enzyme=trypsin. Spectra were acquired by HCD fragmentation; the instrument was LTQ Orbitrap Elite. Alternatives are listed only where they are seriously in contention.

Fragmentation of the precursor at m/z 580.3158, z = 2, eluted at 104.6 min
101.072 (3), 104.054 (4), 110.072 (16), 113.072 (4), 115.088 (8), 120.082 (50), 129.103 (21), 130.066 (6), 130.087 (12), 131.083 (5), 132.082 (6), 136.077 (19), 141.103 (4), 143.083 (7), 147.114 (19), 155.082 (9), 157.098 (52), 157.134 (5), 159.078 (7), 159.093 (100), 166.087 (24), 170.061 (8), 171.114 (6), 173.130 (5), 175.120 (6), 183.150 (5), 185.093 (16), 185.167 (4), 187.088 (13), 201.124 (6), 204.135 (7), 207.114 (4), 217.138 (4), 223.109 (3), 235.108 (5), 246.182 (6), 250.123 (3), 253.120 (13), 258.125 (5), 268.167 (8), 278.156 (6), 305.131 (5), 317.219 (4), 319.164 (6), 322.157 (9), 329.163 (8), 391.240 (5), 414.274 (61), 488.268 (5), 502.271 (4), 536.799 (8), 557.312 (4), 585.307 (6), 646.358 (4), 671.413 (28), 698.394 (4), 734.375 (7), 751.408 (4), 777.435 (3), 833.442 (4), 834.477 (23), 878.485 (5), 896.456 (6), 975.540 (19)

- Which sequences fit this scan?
  SPPTSWLLMK (prob. 0.99)

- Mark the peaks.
  * 104.054 = Imm-M
* 129.103 = y1-H2O
* 130.087 = y1-NH3
* 147.114 = y1
* 157.098 = a2
* 159.093 = Imm-W
* 185.093 = b2
* 278.156 = y2
* 391.240 = y3
* 488.268 = y8++
* 536.799 = y9++
* 585.307 = internal PTSWL
* 698.394 = internal PTSWLL
* 777.435 = y6
* 878.485 = y7
* 975.540 = y8

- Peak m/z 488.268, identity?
  Assignment for m/z 488.268: y8++, i.e. the last 8 residues (PTSWLLMK), charge 2+.

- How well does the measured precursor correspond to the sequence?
  Calculated m/z 580.3126 implies an error of +5.5 ppm.